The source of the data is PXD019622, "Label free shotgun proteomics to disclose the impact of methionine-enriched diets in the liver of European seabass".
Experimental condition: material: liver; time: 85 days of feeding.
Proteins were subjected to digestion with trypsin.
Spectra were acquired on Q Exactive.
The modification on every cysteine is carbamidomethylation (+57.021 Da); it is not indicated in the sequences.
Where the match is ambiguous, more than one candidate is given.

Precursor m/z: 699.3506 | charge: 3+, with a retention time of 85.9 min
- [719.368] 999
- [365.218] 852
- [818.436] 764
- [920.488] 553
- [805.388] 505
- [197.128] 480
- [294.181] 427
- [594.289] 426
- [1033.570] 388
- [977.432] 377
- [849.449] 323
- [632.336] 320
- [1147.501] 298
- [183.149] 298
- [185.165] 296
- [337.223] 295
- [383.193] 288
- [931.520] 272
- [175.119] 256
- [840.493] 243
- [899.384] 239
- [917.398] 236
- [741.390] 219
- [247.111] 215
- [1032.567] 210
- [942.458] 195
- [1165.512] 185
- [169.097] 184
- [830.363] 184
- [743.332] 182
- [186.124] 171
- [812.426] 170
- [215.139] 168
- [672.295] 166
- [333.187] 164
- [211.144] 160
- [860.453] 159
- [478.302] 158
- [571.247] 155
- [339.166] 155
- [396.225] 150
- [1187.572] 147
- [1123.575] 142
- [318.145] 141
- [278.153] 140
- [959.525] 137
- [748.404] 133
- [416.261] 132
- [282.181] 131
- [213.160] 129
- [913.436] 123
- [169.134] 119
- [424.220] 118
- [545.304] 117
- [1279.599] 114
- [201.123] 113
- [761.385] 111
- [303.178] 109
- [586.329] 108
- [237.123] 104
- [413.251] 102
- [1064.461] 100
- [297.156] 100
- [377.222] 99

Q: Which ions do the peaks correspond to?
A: {"175.119": "y1", "303.178": "y2", "416.261": "y3", "545.304": "y4", "571.247": "b5", "632.336": "y5", "672.295": "b6", "719.368": "y6", "743.332": "b7", "818.436": "y7", "830.363": "b8", "899.384": "b9-H2O", "917.398": "b9", "931.520": "y8", "1032.567": "y9", "1064.461": "b10", "1147.501": "b11-H2O", "1165.512": "b11"}

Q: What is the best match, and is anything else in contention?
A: RDSPDTASSFTLVSSELQR
Confidence: strong

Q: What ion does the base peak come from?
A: Assignment for m/z 719.368: y6, i.e. the last 6 residues (SSELQR), charge 1+.